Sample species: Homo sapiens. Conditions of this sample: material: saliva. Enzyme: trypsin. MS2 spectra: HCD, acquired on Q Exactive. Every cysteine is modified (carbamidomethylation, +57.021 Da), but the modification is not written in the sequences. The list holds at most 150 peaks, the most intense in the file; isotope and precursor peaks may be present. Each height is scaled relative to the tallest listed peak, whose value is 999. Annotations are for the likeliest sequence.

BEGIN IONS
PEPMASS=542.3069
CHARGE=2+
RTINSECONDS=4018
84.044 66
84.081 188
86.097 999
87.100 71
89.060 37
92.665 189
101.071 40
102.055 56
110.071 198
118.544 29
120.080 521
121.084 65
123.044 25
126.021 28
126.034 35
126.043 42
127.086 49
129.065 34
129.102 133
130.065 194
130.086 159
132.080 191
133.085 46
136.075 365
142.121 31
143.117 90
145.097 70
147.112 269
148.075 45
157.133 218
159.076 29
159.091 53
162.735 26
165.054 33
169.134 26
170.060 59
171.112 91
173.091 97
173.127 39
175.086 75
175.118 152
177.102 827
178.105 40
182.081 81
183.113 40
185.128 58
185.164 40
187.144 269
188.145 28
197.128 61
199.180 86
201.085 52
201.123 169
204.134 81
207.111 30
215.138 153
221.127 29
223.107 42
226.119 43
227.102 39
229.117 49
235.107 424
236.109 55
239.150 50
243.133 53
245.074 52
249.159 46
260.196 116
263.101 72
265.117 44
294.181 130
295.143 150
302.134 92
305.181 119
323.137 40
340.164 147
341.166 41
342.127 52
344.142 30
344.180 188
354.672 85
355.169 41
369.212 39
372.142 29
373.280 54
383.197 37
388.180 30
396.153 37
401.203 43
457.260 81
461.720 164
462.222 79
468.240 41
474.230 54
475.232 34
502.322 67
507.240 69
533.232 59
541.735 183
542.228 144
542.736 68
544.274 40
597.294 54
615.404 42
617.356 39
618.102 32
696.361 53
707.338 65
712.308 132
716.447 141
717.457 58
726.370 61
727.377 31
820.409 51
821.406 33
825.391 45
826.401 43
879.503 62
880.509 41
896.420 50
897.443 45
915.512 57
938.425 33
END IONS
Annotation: 147.112 y1 +K, 260.196 y2 +L, 373.280 y3 +L, 502.322 y4 +E, 615.404 y5 +L, 235.107 b2 +FS, 129.102 y1-H2O, 130.086 y1-NH3, 207.111 a2, 84.044 immonium E-H2O, 84.081 immonium K-NH3, 86.097 immonium L/I, 102.055 immonium E, 120.080 immonium F, 87.100 immonium L/I isotope, 121.084 immonium F isotope, 236.109 b2 isotope
Proposed peptide: FSSFLELLK - 0.90
Matched intensity: 28%; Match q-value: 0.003; Protein: Serine/threonine-protein kinase ATR (ATR, Q13535); Specificity: one end was not made by the enzyme